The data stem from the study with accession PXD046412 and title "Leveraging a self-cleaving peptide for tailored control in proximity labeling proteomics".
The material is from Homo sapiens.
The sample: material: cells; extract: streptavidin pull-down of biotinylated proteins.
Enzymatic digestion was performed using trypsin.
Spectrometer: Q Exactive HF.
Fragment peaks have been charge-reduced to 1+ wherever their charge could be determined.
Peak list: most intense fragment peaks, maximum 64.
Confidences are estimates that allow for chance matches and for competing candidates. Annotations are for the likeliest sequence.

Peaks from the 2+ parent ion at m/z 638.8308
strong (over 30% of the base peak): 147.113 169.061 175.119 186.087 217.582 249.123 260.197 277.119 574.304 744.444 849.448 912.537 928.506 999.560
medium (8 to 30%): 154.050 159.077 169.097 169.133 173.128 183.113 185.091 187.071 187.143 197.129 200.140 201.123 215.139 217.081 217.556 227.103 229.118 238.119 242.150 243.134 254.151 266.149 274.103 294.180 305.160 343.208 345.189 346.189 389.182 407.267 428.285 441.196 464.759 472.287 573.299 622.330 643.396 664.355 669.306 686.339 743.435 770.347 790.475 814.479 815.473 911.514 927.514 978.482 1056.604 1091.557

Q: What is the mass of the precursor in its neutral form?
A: 1275.647 Da, which is the difference m/z − 1.00728 multiplied by 2.

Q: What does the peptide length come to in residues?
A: Its length is 11 residues.

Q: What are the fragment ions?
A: 147.113 y1, 294.180 y2, 407.267 y3, 664.355 y5, 849.448 y7, 978.482 y8, 1091.557 y9, 186.087 b2, 169.061 b2-NH3

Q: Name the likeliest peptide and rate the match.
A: GQLENAEQLFK (prob. 0.99)